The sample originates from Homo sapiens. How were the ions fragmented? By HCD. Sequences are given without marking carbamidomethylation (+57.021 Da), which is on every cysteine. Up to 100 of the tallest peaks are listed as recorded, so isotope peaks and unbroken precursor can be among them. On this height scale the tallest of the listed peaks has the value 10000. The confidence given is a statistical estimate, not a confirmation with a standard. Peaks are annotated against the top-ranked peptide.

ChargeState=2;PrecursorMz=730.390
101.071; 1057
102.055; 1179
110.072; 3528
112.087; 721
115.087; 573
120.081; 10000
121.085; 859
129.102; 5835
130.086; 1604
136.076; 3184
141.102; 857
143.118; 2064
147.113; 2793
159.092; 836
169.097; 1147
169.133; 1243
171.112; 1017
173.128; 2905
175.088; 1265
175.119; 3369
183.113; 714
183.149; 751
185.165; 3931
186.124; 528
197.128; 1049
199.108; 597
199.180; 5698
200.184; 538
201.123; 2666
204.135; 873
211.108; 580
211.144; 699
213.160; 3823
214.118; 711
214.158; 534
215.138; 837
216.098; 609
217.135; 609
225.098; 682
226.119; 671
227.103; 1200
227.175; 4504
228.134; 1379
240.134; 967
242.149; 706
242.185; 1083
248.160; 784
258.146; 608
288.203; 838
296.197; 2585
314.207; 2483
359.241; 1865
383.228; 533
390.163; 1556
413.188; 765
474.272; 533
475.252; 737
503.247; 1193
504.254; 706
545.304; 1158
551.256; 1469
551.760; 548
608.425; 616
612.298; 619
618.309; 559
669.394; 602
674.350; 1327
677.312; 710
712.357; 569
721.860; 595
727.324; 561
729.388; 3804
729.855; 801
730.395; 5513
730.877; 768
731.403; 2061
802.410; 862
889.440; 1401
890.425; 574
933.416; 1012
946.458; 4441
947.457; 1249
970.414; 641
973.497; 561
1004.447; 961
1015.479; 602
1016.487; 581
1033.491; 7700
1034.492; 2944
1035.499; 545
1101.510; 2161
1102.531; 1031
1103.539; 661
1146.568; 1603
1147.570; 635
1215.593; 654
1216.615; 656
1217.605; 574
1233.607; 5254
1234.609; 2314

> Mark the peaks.
175.12 is y1; 288.20 is y2; 359.24 is y3; 474.27 is y4; 545.30 is y5; 674.35 is y6; 802.41 is y7; 889.44 is y8; 946.46 is y9; 1033.49 is y10; 1146.57 is y11; 1233.61 is y12; 227.18 is b2; 314.21 is b3; 1015.48 is y10-H2O; 1215.59 is y12-H2O; 296.20 is b3-H2O; 199.18 is a2; 730.40 is prec^2+; 240.13 is int LSG-H2O; 258.15 is int LSG; 101.07 is Imm-Q; 102.06 is Imm-E; 112.09 is Imm-R-NH3; 200.18 is a2 iso1; 947.46 is y9 iso1; 1016.49 is y10-H2O iso1; 1034.49 is y10 iso1; 1035.50 is y10 iso2; 1147.57 is y11 iso1; 1234.61 is y12 iso1

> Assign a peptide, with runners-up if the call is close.
1) LLSLSGSQEADALR | firm